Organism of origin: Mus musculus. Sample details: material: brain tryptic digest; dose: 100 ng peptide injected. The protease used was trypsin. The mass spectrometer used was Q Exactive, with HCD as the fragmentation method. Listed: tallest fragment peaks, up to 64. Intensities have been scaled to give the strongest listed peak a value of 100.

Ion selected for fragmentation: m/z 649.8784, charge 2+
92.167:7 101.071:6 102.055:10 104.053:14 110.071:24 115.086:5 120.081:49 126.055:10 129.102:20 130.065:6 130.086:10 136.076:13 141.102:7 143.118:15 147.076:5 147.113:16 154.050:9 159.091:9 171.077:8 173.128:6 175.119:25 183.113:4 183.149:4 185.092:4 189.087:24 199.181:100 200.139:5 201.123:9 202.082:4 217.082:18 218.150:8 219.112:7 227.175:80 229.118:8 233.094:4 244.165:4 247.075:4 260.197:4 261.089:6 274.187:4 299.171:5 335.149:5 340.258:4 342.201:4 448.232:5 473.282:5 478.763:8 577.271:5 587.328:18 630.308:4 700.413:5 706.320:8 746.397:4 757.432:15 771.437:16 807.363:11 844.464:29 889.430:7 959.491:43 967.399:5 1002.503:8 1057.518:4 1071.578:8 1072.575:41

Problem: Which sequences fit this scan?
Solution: LLLDSGINAQVR 0.99

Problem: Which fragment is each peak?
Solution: imm. Q (101.071); y1 (175.119); a2 (199.181); int LD-CO (201.123); b2 (227.175); int LD (229.118); y2 (274.187); int INA (299.171); b3 (340.258); int LLD (342.201); y4 (473.282); y5 (587.328); y6 (700.413); y7 (757.432); y8 (844.464); y9 (959.491); y10 (1072.575)

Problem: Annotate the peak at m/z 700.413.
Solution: m/z 700.413: y6, the last 6 residues (INAQVR), charge 1+.